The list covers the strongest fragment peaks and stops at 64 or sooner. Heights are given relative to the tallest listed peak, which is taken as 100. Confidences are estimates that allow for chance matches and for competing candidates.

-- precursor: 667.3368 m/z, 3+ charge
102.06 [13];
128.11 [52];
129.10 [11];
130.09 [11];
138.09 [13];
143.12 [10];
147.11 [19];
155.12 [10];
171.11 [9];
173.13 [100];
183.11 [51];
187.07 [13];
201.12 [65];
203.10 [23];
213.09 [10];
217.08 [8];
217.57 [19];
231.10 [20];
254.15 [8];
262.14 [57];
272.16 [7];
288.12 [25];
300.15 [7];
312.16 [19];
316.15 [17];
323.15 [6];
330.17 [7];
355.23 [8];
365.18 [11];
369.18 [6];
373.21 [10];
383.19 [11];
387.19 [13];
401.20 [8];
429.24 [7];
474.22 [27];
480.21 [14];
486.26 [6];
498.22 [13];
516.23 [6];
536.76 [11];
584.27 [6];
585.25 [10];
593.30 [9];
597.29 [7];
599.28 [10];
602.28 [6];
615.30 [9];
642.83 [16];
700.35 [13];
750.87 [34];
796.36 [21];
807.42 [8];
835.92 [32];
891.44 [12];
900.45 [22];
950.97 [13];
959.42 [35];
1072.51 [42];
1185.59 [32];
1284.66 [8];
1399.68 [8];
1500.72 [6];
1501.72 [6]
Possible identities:
  VTEGLTDVILYH[Carbamidomethyl]QPDDK 0.90
Mods: carbamidomethylation on H12 | Share of listed intensity explained: 82% | Bond coverage: 15 of 16 | Taxon: Homo sapiens | Precursor neutral mass: 1998.989 Da | Stretches of unproven order: P14-D15
Ions assigned: E immonium 102.06, y1-18 129.10, y1-17 130.09, internal GL-28 143.12, y1 147.11, internal GL 171.11, a2 173.13, b2-18 183.11, internal EG 187.07, b2 201.12, internal TE-28 203.10, internal PD 213.09, internal TD 217.08, internal TE 231.10, internal GLT-18 254.15, y2 262.14, internal GLT 272.16, internal TEG 288.12, internal EGL 300.15, b3-18 312.16, internal TDV 316.15, internal H[Carbamidomethyl]Q 323.15, b3 330.17, b4-18 369.18, b4 387.19, internal LTDV 429.24, y4 474.22, y7^2 480.21, y8^2 536.76, y5-18 584.27, y5-17 585.25, y9^2 593.30, y5 602.28, y10^2 642.83, y11^2 700.35, y12^2 750.87, y6 796.36, y14^2 835.92, y15-18^2 891.44, y15^2 900.45, y16^2 950.97, y7 959.42, y8 1072.51, y9 1185.59, y10 1284.66, y11 1399.68, y12 1500.72, y12+i 1501.72

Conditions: Organism(s): Homo sapiens. Experimental condition: material: CD4+ T helper cells (TH0 culture); treatment: UV crosslinking; extract: oligo-dT RNA interactome capture eluate, RNase treated. Digestion enzyme: trypsin. The measurements used Q Exactive HF as the mass spectrometer and HCD for fragmentation.